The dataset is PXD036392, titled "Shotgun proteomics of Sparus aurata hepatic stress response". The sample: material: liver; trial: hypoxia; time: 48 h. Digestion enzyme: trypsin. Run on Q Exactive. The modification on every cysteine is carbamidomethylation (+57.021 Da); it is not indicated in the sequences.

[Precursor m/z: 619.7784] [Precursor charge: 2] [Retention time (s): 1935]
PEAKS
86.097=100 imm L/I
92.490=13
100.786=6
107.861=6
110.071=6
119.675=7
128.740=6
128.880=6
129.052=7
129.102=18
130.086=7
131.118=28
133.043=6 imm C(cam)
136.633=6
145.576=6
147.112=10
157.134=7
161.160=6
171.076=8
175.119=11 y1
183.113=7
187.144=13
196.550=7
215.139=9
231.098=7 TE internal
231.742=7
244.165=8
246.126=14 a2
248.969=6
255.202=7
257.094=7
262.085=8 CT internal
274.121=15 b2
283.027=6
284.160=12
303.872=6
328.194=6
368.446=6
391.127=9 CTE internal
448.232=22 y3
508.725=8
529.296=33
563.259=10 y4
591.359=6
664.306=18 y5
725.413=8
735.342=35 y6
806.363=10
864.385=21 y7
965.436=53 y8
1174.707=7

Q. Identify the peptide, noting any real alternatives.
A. ICTEATDCIR
Assignment confidence: 0.99

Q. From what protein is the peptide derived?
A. Urocanate hydratase (UROC1, A0A671W113), residues 513 to 522.

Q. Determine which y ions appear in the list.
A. y1, y3, y4, y5, y6, y7 and y8.

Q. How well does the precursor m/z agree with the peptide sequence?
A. theoretical_mz=619.7788; error=-0.7 ppm.